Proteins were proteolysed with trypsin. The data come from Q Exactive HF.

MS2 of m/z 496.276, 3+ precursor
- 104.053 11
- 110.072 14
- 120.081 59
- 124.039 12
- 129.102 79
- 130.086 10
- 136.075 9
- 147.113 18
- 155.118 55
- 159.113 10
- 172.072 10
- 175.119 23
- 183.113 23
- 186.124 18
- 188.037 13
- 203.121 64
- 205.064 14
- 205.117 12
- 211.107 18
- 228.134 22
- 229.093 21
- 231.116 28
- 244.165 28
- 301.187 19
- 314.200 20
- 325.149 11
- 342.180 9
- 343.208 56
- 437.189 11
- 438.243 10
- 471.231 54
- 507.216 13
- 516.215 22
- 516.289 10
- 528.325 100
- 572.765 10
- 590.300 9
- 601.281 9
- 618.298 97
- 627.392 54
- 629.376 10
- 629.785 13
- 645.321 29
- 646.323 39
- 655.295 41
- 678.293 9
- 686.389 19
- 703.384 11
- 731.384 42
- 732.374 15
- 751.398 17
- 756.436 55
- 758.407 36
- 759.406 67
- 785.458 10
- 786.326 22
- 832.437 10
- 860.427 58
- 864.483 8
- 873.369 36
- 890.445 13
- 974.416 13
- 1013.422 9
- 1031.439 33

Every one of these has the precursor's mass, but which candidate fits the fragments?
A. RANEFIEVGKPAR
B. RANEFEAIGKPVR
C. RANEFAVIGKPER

A, i.e. RANEFIEVGKPAR. In terms of matched b and y ions, the counts are 10 for A, 4 for B and 3 for C.

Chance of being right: 99%
Assigned peaks: {"y(1)": 175.119, "y(3)": 343.208, "y(5)": 528.325, "y(6)": 627.392, "y(6)^2+": 314.200, "y(7)": 756.436, "b(4)": 471.231, "b(5)": 618.298, "b(6)": 731.384, "b(7)": 860.427, "a(5)": 590.300, "a(6)": 703.384, "immonium F": 120.081}